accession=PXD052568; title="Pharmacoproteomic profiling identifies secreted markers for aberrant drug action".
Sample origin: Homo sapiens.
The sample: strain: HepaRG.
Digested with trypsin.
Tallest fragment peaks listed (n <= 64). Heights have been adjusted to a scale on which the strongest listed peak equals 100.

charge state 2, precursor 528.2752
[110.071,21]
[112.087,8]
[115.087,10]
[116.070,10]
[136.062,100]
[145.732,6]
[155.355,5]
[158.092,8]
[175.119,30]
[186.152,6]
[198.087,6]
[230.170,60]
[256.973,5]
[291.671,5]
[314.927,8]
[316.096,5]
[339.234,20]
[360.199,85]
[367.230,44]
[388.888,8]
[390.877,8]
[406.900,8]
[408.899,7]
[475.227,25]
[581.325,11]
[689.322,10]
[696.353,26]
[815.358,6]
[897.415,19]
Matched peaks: 175.119 -> y(1); 360.199 -> y(3); 475.227 -> y(4); 689.322 -> y(6); 367.230 -> b(1); 581.325 -> b(3); 696.353 -> b(4); 158.092 -> y(1)-17; 339.234 -> a(1); 110.071 -> imm(H); 112.087 -> imm(R-17); 230.170 -> intact tag
Peptide call: (+229.16)-HVDDQGR
Estimated confidence: 90%
Mods: a TMT 6/10/11-plex tag on the N-terminus
Formula: C40[13C]4H71N14[15N]O15
Bond coverage: 4 of 6
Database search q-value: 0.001
Protein match: Rho GTPase-activating protein 12 (ARHGAP12, Q8IWW6)
Taxon: Homo sapiens
Residues whose order the peaks leave open: V2-D3, Q5-G6